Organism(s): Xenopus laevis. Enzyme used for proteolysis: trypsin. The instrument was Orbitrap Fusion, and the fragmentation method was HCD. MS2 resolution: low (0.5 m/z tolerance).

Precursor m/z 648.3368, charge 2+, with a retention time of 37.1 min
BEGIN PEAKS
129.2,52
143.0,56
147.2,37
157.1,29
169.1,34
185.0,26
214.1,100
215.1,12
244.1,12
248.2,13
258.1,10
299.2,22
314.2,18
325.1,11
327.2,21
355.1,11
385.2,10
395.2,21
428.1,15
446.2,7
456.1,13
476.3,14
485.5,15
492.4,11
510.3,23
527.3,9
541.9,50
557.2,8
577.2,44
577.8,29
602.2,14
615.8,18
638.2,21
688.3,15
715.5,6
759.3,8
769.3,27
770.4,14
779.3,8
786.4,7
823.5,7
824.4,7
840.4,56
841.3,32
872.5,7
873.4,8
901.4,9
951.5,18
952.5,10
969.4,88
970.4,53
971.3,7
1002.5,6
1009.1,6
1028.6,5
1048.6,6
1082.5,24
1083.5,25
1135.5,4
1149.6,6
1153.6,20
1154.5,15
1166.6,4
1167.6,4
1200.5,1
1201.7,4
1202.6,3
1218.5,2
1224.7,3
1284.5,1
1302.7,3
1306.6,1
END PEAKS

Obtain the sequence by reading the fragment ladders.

With a charge of 2+, the precursor at m/z 648.3368 amounts to 1294.659 Da as a neutral molecule.

For the y series, read from the C-terminus and start from water plus a proton (19.018):
y1 147.2: +128.2 = K/Q
y2 248.2: +101.0 = T
y3 395.2: +147.0 = F
y4 510.3: +115.1 = D
y5 638.2: +127.9 = K/Q
y6 769.3: +131.1 = M
y7 840.4: +71.1 = A
y8 969.4: +129.0 = E
y9 1082.5: +113.1 = L/I
y10 1153.6: +71.1 = A
y11 1224.7: +71.1 = A
Spacing between the final y ion and MH+: 71.0 = A

b ladder, starting at 1.007 for a proton, read from the N-terminus:
b2 143.0: +142.0 = a gap consistent with A + A
b3 214.1: +71.1 = A
b4 327.2: +113.1 = L/I
b5 456.1: +128.9 = E
b6 527.3: +71.2 = A
b8 786.4: +259.1 = a gap that fits C + R, or K/Q + M (order open)
b9 901.4: +115.0 = D
b10 1048.6: +147.2 = F
b11 1149.6: +101.0 = T
Step from the final b ion to the whole peptide (MH+ - H2O): 128.1 = K/Q

The matched sequence, AAALEAMKDFTK, has a theoretical mass of 1294.659 Da. Telling L from I or K from Q takes more than these masses.

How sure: confident
Fragment matches: 147.2 (y1), 248.2 (y2), 395.2 (y3), 510.3 (y4), 638.2 (y5), 769.3 (y6), 840.4 (y7), 969.4 (y8), 485.5 (y8²⁺), 1082.5 (y9), 541.9 (y9²⁺), 1153.6 (y10), 577.2 (y10²⁺), 1224.7 (y11), 143.0 (b2), 214.1 (b3), 327.2 (b4), 456.1 (b5), 527.3 (b6), 786.4 (b8), 901.4 (b9), 1048.6 (b10), 1149.6 (b11), 129.2 (y1-H2O), 823.5 (y7-NH3), 951.5 (y8-H2O), 476.3 (y8-H2O²⁺), 1135.5 (y10-H2O), 299.2 (a4), 873.4 (a9), 770.4 (y6 13C), 841.3 (y7 13C), 952.5 (y8-H2O 13C), 970.4 (y8 13C), 1154.5 (y10 13C)